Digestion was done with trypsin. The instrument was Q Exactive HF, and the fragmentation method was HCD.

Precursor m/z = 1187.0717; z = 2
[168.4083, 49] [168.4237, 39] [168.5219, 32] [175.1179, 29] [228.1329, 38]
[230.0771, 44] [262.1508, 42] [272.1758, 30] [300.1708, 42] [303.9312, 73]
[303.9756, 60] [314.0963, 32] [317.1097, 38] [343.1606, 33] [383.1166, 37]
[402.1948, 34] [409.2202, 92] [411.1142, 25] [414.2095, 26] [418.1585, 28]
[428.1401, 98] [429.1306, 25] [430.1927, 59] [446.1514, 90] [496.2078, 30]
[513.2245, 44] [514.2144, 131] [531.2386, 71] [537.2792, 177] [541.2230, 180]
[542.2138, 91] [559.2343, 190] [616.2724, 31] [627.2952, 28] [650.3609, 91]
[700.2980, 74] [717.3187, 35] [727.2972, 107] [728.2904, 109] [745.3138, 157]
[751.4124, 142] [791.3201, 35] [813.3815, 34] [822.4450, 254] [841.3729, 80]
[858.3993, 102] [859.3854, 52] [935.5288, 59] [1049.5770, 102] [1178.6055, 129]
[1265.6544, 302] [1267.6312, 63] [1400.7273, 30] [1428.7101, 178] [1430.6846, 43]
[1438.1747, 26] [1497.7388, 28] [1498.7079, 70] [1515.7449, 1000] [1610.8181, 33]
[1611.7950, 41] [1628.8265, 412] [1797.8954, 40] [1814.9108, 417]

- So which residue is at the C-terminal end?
  The residue is arginine (R).

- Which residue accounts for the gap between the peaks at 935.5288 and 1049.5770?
  With a residue mass of 114.0429, asparagine (N) matches the gap of 114.0482.

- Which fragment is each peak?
  y1 = 175.1179, y2 = 262.1508, y3 = 409.2202, y4 = 537.2792, y5 = 650.3609, y6 = 751.4124, y7 = 822.4450, y8 = 935.5288, y9 = 1049.5770, y10 = 1178.6055, y11 = 1265.6544, y12 = 1428.7101, y13 = 1515.7449, y14 = 1628.8265, y15 = 1814.9108, b4 = 446.1514, b5 = 559.2343, b6 = 745.3138, b7 = 858.3993, y13-H2O = 1497.7388, y13-NH3 = 1498.7079, y14-H2O = 1610.8181, y14-NH3 = 1611.7950, y15-NH3 = 1797.8954, b3-H2O = 314.0963, b4-H2O = 428.1401, b5-H2O = 541.2230, b5-NH3 = 542.2138, b6-H2O = 727.2972, b6-NH3 = 728.2904, b7-NH3 = 841.3729, a4 = 418.1585, a5 = 531.2386, a6 = 717.3187, internal NI = 228.1329, internal DN = 230.0771, internal IW-CO = 272.1758, internal IW = 300.1708, internal SDN = 317.1097, internal DNI = 343.1606, internal SDNI = 430.1927

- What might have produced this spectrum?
  ESDNIWISYSENIATLQFSR
Est. probability: 0.99